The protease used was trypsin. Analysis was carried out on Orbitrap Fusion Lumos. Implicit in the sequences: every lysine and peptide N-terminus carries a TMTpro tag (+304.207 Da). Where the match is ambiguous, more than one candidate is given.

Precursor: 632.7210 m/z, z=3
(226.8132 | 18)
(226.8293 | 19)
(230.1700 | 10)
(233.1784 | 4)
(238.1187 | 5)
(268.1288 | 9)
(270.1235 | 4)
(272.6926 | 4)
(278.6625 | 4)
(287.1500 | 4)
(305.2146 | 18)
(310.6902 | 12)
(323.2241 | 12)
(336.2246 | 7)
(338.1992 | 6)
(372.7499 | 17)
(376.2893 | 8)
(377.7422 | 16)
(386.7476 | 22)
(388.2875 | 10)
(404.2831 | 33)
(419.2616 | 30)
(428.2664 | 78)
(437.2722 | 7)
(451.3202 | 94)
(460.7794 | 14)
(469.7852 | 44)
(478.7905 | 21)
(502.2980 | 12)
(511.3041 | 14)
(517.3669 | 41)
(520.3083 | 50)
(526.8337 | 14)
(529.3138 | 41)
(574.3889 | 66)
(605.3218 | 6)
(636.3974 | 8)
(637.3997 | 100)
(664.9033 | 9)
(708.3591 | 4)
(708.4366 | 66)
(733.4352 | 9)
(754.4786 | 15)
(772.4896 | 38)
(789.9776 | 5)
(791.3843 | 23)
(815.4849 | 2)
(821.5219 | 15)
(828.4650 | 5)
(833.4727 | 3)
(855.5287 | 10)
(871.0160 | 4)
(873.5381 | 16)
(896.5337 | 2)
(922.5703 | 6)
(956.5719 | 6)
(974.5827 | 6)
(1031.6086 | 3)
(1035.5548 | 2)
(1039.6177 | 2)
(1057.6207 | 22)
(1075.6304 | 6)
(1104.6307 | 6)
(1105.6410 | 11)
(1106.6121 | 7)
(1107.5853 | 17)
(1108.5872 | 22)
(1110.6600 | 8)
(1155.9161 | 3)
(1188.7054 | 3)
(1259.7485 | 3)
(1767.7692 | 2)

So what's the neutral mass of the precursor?
1895.141 Da; that is (m/z − 1.00728) times 3.

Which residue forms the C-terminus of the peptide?
Residue: lysine (K).

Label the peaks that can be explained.
637.40: y2
451.32: y1
574.39: b3
708.44: y3
517.37: b2
772.49: b5
404.28: b1
1057.62: b8-H2O
305.21: tag ion
873.54: b6
821.52: y4
754.48: b5-H2O
310.69: y2-NH3++
855.53: b6-H2O
376.29: a1
922.57: y5
974.58: b7
1075.63: b8
956.57: b7-H2O
1259.75: b10

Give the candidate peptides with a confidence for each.
VLGPTTTTLAWK (99%)